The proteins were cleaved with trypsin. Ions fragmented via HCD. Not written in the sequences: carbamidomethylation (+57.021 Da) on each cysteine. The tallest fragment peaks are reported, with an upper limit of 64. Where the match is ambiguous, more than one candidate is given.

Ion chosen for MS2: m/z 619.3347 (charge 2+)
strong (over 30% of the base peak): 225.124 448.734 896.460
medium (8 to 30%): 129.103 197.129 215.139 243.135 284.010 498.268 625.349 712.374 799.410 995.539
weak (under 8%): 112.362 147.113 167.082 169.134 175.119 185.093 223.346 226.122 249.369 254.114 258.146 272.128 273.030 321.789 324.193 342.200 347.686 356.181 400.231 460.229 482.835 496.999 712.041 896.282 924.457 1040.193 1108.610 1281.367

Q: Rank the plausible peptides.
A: [Acetyl]-SIVPSSPQPQR
Conf.: confident, 99%

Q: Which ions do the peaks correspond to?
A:
167.082 → int PS-H2O
169.134 → int VP-CO
175.119 → y1
185.093 → int PS
197.129 → int VP
215.139 → a2
225.124 → b2-H2O
243.135 → b2
324.193 → b3-H2O
342.200 → b3
347.686 → y6-H2O++
400.231 → y3
448.734 → y8++
498.268 → y9++
625.349 → y5
712.374 → y6
799.410 → y7
896.460 → y8
995.539 → y9
1108.610 → y10

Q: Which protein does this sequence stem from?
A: Stromal interaction molecule 2 (STIM2, Q9P246), residues 518 to 528.

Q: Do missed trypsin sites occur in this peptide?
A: Missed sites: 0.